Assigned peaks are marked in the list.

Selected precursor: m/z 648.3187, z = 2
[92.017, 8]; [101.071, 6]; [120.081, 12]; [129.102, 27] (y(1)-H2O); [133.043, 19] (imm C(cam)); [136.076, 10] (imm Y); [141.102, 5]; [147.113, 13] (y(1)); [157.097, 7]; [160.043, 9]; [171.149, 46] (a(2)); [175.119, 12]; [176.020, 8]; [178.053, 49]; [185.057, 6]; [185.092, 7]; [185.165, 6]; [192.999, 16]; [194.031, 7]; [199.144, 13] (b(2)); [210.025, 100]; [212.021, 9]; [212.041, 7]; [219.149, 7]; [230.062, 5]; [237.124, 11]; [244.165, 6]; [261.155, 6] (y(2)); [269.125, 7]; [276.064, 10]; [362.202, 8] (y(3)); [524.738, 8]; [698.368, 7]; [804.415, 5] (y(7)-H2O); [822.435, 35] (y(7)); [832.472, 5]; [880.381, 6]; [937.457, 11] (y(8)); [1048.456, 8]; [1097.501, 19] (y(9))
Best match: VVC(cam)DPSYLTNK
Confidence: confident
Monoisotopic mass: 1294.6227 Da; Observed mass: 1294.623 Da

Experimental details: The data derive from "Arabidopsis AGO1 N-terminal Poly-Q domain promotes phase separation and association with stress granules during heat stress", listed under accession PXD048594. Derived from Arabidopsis thaliana. Conditions of this sample: material: seedlings, GFP immunoprecipitate. Proteins were subjected to digestion with trypsin. Instrument used: Q Exactive Plus.